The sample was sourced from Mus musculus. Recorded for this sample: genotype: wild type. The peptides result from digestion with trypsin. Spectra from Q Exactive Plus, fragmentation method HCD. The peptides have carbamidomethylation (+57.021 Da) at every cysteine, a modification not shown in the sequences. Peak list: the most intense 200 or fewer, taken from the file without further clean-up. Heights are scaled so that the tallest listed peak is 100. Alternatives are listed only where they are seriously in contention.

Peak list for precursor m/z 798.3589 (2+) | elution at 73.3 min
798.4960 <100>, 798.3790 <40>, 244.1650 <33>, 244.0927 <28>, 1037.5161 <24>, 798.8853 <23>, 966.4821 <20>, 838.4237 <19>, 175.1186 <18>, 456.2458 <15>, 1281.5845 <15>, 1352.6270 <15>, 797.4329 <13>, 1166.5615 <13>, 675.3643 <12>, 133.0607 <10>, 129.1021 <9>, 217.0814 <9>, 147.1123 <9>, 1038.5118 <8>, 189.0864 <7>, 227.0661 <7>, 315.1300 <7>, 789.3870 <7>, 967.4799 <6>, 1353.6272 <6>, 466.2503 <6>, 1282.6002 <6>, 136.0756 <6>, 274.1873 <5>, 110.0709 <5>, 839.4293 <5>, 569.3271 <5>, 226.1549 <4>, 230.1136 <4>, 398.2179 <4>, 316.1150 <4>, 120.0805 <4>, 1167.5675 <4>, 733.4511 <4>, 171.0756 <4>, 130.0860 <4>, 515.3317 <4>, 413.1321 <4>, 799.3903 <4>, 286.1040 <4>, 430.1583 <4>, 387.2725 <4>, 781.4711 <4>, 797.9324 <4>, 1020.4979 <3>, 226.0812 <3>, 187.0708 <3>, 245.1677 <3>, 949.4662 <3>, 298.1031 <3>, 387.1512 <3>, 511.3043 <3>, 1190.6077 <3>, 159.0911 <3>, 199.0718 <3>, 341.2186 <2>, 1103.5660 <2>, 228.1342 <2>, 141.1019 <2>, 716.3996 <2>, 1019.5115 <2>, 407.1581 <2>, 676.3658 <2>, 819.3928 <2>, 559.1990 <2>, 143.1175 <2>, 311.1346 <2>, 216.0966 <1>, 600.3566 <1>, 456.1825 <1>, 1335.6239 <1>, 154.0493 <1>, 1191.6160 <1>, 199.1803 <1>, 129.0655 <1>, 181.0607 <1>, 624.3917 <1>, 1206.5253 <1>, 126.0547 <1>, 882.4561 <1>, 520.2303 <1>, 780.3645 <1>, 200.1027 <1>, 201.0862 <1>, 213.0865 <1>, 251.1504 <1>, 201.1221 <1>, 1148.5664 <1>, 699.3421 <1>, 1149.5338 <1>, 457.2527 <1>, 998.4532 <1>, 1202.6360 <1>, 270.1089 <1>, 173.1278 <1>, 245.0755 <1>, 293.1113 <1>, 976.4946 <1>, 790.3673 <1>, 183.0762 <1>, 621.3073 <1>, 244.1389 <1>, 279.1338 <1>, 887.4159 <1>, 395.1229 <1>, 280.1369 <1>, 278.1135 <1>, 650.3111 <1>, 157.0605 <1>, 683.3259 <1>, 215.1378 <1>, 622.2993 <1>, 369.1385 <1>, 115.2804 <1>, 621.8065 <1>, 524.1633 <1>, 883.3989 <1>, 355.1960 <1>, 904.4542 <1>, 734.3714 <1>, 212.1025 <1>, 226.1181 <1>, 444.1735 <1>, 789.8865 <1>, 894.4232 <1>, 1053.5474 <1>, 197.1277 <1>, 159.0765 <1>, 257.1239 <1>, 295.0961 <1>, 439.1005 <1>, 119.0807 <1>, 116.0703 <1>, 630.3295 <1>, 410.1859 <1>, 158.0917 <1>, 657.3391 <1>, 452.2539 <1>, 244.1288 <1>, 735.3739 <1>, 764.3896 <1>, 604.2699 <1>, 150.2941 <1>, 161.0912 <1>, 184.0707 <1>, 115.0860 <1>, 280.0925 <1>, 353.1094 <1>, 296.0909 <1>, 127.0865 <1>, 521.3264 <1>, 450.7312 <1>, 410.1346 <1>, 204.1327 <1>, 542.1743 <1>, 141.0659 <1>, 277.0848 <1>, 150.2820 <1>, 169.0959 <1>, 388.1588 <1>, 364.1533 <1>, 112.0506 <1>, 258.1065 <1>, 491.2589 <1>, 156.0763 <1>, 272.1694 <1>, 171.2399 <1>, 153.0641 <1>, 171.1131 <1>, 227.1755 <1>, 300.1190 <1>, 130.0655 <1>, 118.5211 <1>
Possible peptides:
* DQADEAQYCQLVR (0.99)
Chemical formula: C65H102N20O25S; Calculated mass: 1594.7046 Da; Precursor mass error: -0.8 ppm; From protein: Branched-chain alpha-ketoacid dehydrogenase kinase (Bckdk, O55028); Location: 144-156; Organism: Mus musculus
Assignments:
  244.0927 b2
  1037.5161 y8
  966.4821 y7
  838.4237 y6
  175.1186 y1
  1281.5845 y10
  1352.6270 y11
  1166.5615 y9
  675.3643 y5
  1038.5118 y8 isotope
  227.0661 b2-NH3
  315.1300 b3
  967.4799 y7 isotope
  1353.6272 y11 isotope
  136.0756 immonium Y
  274.1873 y2
  839.4293 y6 isotope
  316.1150 internal ADE
  1167.5675 y9 isotope
  515.3317 y4
  413.1321 b4-NH3
  430.1583 b4
  387.2725 y3
  1020.4979 y8-NH3
  226.0812 b2-H2O
  187.0708 internal AD
  298.1031 b3-NH3
  387.1512 internal ADEA
  341.2186 internal QLV
  676.3658 y5 isotope
  559.1990 b5
  216.0966 a2
  200.1027 internal QA
  201.0862 internal EA
  1149.5338 y9-NH3
  245.0755 internal DE
  183.0762 internal EA-H2O
  444.1735 internal QADE
  159.0765 internal AD-CO
  158.0917 y1-NH3
  542.1743 b5-NH3
Looks chimeric with: SESTSGTTQFIPDPK (2+), giving y1 147.1123, b2 217.0814, y2 244.1650, y4 456.2458, y5 569.3271, y6 716.3996, y10 1103.5660, y11 1190.6077